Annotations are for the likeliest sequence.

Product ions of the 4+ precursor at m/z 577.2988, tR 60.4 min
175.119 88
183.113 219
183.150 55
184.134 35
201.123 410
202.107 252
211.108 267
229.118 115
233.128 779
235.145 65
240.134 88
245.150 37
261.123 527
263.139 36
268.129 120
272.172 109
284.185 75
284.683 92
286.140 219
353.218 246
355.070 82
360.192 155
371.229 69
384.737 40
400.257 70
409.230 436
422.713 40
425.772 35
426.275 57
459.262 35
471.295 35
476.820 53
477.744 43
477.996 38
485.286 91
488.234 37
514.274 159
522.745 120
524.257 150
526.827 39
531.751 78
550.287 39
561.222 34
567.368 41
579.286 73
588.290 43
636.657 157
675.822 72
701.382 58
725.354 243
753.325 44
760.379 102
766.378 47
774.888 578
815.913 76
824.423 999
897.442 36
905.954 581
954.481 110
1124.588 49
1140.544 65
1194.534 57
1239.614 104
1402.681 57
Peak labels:
m/z 175.119: y1
m/z 272.172: y2
m/z 409.230: y3
m/z 524.257: y4
m/z 753.325: y6
m/z 1194.534: y10
m/z 675.822: y11^2
m/z 725.354: y12^2
m/z 774.888: y13^2
m/z 824.423: y14^2
m/z 905.954: y15^2
m/z 954.481: y16^2
m/z 636.657: y16^3
m/z 229.118: b2
m/z 286.140: b3
m/z 766.378: y13-NH3^2
m/z 815.913: y14-NH3^2
m/z 897.442: y15-NH3^2
m/z 211.108: b2-H2O
m/z 268.129: b3-H2O
m/z 201.123: a2
m/z 233.128: internal-PY-CO
m/z 235.145: internal-YV-CO
m/z 261.123: internal-PY
m/z 263.139: internal-YV
m/z 360.192: internal-PYV
m/z 459.262: internal-PYVV
Candidate: EVGIPYVVVRPC(+71.04)GLNDDHPR, probability 0.70
Precursor neutral mass: 2305.166 Da

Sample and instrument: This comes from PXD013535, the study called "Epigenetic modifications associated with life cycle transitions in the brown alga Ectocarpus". The origin of the sample is Ectocarpus siliculosus. Conditions of this sample: strain: Ec32; material: histones from isolated nuclei; extract: acid-extracted histones, SDS-PAGE gel band, protease digest. The proteins were cleaved with trypsin. Spectra were acquired by HCD fragmentation; the instrument was Q Exactive HF-X.